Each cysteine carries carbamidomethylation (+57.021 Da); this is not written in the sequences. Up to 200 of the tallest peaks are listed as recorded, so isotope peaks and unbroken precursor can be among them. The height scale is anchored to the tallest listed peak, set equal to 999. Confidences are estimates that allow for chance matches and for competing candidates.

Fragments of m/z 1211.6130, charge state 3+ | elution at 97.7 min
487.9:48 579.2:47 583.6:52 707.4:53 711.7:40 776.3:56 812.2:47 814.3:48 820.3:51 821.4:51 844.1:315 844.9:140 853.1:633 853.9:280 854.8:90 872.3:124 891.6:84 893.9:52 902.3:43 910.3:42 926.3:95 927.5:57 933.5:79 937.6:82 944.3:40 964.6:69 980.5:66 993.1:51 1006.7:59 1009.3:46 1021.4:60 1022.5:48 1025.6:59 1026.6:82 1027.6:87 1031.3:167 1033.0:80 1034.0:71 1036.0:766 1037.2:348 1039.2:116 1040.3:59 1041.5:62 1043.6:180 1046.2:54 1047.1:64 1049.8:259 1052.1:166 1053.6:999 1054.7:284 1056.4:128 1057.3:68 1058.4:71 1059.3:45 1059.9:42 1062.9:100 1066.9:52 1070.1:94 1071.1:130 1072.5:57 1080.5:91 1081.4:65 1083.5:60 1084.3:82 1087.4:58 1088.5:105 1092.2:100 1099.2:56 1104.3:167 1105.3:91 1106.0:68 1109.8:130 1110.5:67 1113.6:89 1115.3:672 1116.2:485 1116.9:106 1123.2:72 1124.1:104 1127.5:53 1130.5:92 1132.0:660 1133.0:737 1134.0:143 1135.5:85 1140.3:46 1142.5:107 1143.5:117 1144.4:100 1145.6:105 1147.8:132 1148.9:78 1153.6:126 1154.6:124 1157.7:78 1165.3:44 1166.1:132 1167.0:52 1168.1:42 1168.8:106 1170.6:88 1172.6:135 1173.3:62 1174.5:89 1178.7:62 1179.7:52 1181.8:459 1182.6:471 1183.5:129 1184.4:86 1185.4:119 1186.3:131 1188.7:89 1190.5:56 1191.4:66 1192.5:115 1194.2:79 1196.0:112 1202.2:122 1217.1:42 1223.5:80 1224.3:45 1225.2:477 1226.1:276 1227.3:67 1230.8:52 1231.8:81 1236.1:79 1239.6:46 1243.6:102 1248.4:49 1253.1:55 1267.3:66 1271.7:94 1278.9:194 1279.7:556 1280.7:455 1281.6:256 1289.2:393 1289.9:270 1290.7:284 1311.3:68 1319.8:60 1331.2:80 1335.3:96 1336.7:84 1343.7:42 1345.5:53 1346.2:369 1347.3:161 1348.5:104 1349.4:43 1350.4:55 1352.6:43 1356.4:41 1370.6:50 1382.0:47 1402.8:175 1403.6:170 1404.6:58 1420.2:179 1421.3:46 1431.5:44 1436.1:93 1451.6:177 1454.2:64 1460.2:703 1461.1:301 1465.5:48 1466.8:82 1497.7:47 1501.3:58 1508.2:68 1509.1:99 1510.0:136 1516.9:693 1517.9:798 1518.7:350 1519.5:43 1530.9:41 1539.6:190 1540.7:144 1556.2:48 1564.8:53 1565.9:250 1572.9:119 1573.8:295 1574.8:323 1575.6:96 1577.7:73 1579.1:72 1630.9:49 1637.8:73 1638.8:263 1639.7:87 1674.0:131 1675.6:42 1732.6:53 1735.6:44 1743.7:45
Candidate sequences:
* SSIAELNNNIQSVSDTSSVTFQYLTLLKDMWK (90%)
Modified residues: none; Chemical formula: C160H254N40O54S; Calculated monoisotopic mass: 3631.8080 Da; Explained intensity: 20%; Bonds covered: 15 of 31; Stretches of unproven order: S2-L6, N9-I10, T16-V19, T20-Y23, L24-T25, D29-K32
Fragment matches: 579.2 y4; 707.4 y5; 844.1 y13²⁺; 933.5 y7; 1031.3 y17²⁺; 1056.4 b10; 1057.3 b10 13C; 1088.5 y18²⁺; 1132.0 y19²⁺; 1147.8 y9; 1148.9 y9 13C; 1181.8 y20²⁺; 1182.6 y31³⁺; 1225.2 y21²⁺; 1243.6 b23²⁺ or a12; 1271.7 b12; 1289.2 y22²⁺; 1370.6 b13; 1402.8 y24²⁺; 1460.2 y25²⁺; 1516.9 y26²⁺; 1572.9 b15

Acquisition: Digested with trypsin. Fragmentation = CID. Fragment masses are of low resolution, good to about 0.5 m/z.